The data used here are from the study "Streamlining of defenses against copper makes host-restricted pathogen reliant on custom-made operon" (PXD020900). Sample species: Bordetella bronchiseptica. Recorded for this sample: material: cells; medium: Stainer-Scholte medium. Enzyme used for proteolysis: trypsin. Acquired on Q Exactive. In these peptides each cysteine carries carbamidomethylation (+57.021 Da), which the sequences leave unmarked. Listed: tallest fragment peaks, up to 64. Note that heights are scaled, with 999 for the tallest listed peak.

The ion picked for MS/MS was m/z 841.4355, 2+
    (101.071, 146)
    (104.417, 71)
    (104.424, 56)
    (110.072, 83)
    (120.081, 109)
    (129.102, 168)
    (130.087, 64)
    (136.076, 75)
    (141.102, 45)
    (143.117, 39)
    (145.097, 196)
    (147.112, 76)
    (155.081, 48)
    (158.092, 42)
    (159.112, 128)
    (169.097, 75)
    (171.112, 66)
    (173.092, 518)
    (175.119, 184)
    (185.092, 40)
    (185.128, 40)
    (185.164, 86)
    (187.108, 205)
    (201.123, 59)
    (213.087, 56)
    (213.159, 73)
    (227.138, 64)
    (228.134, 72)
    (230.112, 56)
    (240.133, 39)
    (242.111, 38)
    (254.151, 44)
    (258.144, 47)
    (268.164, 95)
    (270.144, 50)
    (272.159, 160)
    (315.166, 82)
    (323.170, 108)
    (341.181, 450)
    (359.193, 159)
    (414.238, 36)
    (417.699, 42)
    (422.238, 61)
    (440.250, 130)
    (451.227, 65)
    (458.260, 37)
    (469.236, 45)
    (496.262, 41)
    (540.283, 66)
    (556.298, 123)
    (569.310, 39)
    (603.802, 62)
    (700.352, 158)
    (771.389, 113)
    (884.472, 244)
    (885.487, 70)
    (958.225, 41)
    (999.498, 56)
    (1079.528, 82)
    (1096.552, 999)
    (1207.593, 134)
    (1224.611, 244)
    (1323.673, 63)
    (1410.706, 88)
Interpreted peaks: 101.071 Q immonium | 110.072 H immonium | 120.081 F immonium | 143.117 internal-AV-CO | 145.097 a2 | 155.081 b2-H2O | 158.092 y1-NH3 | 159.112 internal-VS-CO | 169.097 internal-VS-H2O | 171.112 internal-AV | 173.092 b2 | 175.119 y1 | 185.092 internal-SP | 185.128 internal-LA | 187.108 internal-VS | 213.087 internal-PD | 228.134 internal-VQ | 240.133 internal-AVS-H2O | 242.111 internal-GSP | 254.151 b3-H2O | 258.144 internal-AVS | 272.159 b3 | 315.166 internal-SVQ | 341.181 b4-H2O | 359.193 b4 | 440.250 b5-H2O | 458.260 b5 | 556.298 y4 | 603.802 y11-H2O++ | 700.352 y6 | 771.389 y7 | 884.472 y8 | 999.498 y9 | 1079.528 y10-NH3 | 1096.552 y10 | 1207.593 y11-NH3 | 1224.611 y11 | 1323.673 y12 | 1410.706 y13
Proposed peptide: TAVSVQPDLAGSPHFR [99%]
Cleavages seen: 11 of 15 | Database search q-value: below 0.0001 | Taxon: Bordetella bronchiseptica | Residues whose order the peaks leave open: T1-A2, G11-S12, P13-F15